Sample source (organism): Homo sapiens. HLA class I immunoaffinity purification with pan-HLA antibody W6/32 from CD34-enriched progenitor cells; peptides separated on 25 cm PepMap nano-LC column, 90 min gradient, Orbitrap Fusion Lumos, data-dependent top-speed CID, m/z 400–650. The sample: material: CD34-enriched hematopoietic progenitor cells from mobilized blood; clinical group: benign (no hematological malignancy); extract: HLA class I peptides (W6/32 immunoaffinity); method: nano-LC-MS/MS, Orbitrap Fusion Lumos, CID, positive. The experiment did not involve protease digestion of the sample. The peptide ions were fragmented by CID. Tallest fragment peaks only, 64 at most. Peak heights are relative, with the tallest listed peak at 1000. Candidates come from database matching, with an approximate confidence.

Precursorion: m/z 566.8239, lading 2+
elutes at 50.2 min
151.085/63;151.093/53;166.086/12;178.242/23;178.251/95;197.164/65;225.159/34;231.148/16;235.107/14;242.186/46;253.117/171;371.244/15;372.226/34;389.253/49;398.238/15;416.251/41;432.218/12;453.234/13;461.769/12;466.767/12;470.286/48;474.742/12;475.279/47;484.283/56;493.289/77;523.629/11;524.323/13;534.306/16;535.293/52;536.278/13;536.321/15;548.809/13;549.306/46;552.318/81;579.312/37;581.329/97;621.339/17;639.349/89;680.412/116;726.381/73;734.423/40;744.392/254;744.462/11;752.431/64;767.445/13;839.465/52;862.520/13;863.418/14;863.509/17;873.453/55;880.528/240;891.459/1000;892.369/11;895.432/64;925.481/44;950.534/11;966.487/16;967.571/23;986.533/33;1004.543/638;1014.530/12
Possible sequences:
1. KIFYKTVSF, 0.99
PTMs: none
Theoretical neutral mass: 1131.6328 Da
Explained intensity: 75%
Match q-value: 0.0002
Assigned peaks: y1 = 166.09 | b2-NH3 = 225.16 | y2-H2O = 235.11 | b2 = 242.19 | y2 = 253.12 | b3-H2O = 371.24 | b3-NH3 = 372.23 | b3 = 389.25 | internal-KTVS = 416.25 | y4 = 453.23 | b8-H2O++ = 475.28 | b8++ = 484.28 | a4 = 524.32 | b4-H2O = 534.31 | b4-NH3 = 535.29 | b4 = 552.32 | y5 = 581.33 | b5 = 680.41 | y6-H2O = 726.38 | y6 = 744.39 | b7-H2O = 862.52 | b7-NH3 = 863.51 | y7-H2O = 873.45 | b7 = 880.53 | y7 = 891.46 | b8-NH3 = 950.53 | y8-H2O = 986.53 | y8 = 1004.54